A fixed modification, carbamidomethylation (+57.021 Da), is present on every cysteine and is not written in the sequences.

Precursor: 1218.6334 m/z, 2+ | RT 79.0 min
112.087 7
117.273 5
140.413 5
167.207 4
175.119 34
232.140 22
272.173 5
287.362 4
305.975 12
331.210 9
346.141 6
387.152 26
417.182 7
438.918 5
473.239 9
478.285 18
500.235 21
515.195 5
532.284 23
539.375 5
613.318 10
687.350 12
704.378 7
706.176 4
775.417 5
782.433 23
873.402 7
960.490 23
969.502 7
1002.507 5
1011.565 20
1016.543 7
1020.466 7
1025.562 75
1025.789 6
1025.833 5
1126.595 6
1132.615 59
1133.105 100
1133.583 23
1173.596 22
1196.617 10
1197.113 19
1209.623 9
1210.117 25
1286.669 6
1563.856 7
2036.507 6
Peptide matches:
- GDVDILMEFLLNVTTAPEFRR: 99%
Elemental formula: C109H174N28O33S; Monoisotopic mass: 2435.2519 Da; Error: +0.2 ppm; Cleavages seen: 10 of 20; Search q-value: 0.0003; Protein: Cytochrome b-c1 complex subunit 2, mitochondrial (UQCRC2, P22695); Position in protein: 128-148; Species: Homo sapiens; Neutral mass: 2435.252 Da; Residues whose order the peaks leave open: G1-D2, V3-D4, M7-E8, L10-T15, P17-E18, F19-R20
Explained peaks: y17++ 1025.562, y19++ 1132.615, y1 175.119, b4 387.152, precursor-NH3++ 1210.117, y13++ 782.433, y8-NH3 960.490, y10-NH3 1173.596, b5 500.235, y3 478.285, y5-NH3 687.350, b6 613.318, precursor-H2O++ 1209.623, internal DILM 473.239, y17-H2O++ 1016.543, b8 873.402, Imm-R-NH3 112.087, y5 704.378, b9 1020.466, y13 1563.856, y11-NH3 1286.669, y6 775.417

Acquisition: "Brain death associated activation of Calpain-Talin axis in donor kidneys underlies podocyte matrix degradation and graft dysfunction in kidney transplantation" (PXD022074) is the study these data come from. Organism(s): Homo sapiens. Sample conditions: run type: fraction series; material: kidney cortex biopsy, pooled; fraction: gel slice 14. The digestion used trypsin. Instrument used: Q Exactive HF.